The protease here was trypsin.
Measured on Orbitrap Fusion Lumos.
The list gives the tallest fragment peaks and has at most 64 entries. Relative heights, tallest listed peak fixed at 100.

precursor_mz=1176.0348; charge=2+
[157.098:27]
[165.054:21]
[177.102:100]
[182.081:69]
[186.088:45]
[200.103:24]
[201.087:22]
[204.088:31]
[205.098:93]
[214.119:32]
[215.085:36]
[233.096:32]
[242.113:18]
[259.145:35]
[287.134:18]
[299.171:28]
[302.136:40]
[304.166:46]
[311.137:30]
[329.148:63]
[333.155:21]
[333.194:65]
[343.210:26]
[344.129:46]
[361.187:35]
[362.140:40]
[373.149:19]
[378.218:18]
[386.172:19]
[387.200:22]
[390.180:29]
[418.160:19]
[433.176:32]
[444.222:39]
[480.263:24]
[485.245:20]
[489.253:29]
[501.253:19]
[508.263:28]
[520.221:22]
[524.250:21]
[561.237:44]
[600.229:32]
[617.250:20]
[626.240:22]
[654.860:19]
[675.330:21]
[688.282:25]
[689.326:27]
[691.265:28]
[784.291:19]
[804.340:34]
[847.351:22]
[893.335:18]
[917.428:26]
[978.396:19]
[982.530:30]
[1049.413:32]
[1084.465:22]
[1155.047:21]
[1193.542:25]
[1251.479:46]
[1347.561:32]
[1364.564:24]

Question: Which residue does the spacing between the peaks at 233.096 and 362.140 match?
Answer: Gap of 129.044 observed, consistent with residue mass 129.043 for glutamate (E).

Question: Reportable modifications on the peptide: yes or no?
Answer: No.

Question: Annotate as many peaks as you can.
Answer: 182.081 y1+, 329.148 y2+, 386.172 y3+, 485.245 y4+, 689.326 y6+, 233.096 b2+, 362.140 b3+, 433.176 b4+, 561.237 b5+, 978.396 b9+, 1049.413 b10+, 1251.479 b12+, 1364.564 b13+, 215.085 b2-H2O+, 344.129 b3-H2O+, 1347.561 b13-NH3+, 205.098 a2+, 214.119 internal-GVG, 287.134 internal-AQS, 299.171 internal-IGQ, 302.136 internal-TEA, 304.166 internal-FGV, 333.155 internal-GQF, 361.187 internal-FGVG, 390.180 internal-GQFG, 418.160 internal-QSSD

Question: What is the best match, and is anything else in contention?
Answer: MTEAQSSDQASDLIGQFGVGFY
P(correct): 0.99

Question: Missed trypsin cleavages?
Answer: No site was missed.

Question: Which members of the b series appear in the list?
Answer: b2, b3, b4, b5, b9, b10, b12 and b13.

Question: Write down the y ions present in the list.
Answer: y1, y2, y3, y4 and y6.

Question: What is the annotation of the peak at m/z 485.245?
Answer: It is y4+ at m/z 485.245: the last 4 residues (VGFY), charge 1+.